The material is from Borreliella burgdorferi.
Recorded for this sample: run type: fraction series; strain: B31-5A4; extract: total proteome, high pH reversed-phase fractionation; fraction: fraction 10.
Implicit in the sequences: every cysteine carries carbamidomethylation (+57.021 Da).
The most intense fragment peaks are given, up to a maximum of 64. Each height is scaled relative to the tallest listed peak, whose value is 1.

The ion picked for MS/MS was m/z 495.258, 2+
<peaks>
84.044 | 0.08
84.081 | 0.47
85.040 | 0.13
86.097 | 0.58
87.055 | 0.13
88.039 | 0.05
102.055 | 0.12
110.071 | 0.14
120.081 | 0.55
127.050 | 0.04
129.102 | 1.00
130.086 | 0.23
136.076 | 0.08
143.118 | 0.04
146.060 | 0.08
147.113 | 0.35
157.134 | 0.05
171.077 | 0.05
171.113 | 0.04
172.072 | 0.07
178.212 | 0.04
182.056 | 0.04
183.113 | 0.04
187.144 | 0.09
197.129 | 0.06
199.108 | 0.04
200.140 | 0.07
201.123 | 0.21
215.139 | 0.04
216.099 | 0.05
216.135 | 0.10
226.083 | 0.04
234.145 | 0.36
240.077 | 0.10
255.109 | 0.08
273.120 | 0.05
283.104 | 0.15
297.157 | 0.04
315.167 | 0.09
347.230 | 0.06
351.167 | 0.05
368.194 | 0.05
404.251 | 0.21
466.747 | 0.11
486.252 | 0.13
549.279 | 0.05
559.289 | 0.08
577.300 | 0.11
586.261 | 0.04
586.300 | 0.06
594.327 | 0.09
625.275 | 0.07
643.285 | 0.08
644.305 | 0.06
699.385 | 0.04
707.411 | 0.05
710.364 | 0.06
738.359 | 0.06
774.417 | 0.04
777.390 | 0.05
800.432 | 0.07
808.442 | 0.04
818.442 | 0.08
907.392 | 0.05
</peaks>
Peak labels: 84.081 -> Imm-K-NH3 | 86.097 -> Imm-L/I | 110.071 -> Imm-H | 129.102 -> y1-H2O | 130.086 -> y1-NH3 | 136.076 -> Imm-Y | 147.113 -> y1 | 216.135 -> y2-H2O | 234.145 -> y2 | 347.230 -> y3 | 404.251 -> y4 | 486.252 -> p-H2O^2+ | 586.261 -> b5 | 625.275 -> b6-H2O | 643.285 -> b6 | 738.359 -> b7-H2O
Interpretation: YAHVN[Deamidated]GLSK
Certainty: 99%
Alternative assignments: none found
Modifications: deamidation on N5
Elemental formula: C44H68N12O14
Calculated mass: 988.4978 Da
Share of listed intensity explained: 51%
Cleavages seen: 4 of 8
Stretches of unproven order: Y1-N5